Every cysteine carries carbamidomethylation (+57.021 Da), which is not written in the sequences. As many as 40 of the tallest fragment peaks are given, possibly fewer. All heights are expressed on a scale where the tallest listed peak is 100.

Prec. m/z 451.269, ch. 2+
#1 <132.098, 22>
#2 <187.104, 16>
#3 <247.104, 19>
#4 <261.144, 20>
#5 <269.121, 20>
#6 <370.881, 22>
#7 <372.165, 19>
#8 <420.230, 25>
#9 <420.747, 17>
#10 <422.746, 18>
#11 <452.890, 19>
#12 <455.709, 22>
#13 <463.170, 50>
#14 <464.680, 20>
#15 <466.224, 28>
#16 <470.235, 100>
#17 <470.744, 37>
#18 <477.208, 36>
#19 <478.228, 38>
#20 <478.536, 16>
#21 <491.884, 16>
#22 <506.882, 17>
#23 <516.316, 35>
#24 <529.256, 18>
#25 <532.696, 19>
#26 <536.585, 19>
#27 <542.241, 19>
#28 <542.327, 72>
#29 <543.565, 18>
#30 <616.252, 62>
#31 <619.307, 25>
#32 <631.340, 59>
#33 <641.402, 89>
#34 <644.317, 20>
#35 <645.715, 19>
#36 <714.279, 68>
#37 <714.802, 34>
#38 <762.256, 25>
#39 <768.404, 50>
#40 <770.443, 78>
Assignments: 529.26 -> b(5)
Top hit: TLAENIIK
Chance of being right: 60%
Could also be: none
Observed mass: 900.523 Da

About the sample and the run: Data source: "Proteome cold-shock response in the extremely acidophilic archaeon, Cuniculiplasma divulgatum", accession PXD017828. Sample: Cuniculiplasma divulgatum. The enzyme used for digestion was trypsin.